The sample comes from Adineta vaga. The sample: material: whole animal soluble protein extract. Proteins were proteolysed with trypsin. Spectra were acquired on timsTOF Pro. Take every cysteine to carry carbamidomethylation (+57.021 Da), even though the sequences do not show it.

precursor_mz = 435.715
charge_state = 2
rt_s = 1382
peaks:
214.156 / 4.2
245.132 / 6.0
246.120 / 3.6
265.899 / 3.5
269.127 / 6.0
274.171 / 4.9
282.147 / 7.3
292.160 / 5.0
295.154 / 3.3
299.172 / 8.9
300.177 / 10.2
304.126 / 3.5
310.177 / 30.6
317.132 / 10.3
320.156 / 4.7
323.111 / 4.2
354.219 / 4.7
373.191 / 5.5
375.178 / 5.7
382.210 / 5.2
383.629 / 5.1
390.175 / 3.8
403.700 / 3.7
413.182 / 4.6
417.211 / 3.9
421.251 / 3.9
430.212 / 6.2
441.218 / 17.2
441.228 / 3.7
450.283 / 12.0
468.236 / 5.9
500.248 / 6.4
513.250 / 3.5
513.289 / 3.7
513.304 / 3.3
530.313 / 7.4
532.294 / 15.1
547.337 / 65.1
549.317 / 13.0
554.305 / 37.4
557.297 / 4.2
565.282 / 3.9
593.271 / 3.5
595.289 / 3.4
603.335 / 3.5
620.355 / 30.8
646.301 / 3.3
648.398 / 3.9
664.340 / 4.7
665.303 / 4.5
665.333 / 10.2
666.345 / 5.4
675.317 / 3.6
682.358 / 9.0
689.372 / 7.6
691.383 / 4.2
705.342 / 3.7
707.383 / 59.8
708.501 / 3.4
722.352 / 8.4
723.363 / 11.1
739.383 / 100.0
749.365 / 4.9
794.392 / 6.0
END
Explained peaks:
y2	310.177
y3	441.218
y4	554.305
y5	682.358
y6	739.383
b3	317.132
b4	430.212
y5-NH3	665.333
y6-NH3	722.352
b4-NH3	413.182
internal GQL	299.172
internal QLM	373.191
Likeliest peptide: MGQLMYK
ID confidence: near certain
PTMs: none; Formula: C38H63N9O10S2; Calculated monoisotopic mass: 869.4139 Da; Share of listed intensity explained: 37%; Bonds covered: 5 of 6; Observed mass: 869.415 Da; Order not fixed by the main ion series: Y6-K7